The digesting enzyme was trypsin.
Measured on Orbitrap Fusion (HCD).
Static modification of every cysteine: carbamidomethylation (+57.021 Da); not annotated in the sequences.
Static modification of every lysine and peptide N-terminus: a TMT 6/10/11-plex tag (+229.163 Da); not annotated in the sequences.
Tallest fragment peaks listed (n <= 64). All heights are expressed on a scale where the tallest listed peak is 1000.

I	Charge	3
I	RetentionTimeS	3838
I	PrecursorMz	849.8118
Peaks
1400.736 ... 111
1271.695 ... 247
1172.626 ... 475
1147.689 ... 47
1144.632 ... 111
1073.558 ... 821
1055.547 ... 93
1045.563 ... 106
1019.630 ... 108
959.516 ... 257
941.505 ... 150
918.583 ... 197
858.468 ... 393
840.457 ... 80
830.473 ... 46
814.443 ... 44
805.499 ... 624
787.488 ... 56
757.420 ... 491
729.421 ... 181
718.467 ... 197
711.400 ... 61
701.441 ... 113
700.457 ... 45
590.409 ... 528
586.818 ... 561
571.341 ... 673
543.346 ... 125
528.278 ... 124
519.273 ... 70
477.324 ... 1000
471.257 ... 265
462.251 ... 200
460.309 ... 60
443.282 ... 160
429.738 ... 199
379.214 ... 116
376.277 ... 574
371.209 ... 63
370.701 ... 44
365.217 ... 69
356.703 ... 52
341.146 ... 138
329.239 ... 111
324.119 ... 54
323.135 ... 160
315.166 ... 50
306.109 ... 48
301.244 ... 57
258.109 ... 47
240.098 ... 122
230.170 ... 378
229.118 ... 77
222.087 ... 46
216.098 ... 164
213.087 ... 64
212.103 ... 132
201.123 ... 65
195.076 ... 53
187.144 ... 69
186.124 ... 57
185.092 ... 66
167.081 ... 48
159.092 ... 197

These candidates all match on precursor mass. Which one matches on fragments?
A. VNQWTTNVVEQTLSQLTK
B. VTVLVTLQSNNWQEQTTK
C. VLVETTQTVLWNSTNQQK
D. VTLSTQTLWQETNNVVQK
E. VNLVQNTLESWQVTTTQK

Chosen: A (VNQWTTNVVEQTLSQLTK).

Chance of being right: 0.99
Annotation:
ion	m/z
immonium W	159.09
LS internal	201.12
TN internal	216.10
VE internal	229.12
tag ion	230.17
EQ-H2O internal	240.10
EQ internal	258.11
a1	301.24
TNV internal	315.17
b1	329.24
y1	376.28
b2	443.28
y2	477.32
a3	543.35
b3	571.34
y3	590.41
y4-H2O	700.46
y4-NH3	701.44
y4	718.47
y11-NH3++	729.42
b4	757.42
y5-H2O	787.49
y5	805.50
a5	830.47
b5-H2O	840.46
b5	858.47
y6	918.58
b6-H2O	941.51
b6	959.52
y7	1019.63
a7	1045.56
b7-H2O	1055.55
b7	1073.56
a8	1144.63
y8	1147.69
b8	1172.63
b9	1271.70
b10	1400.74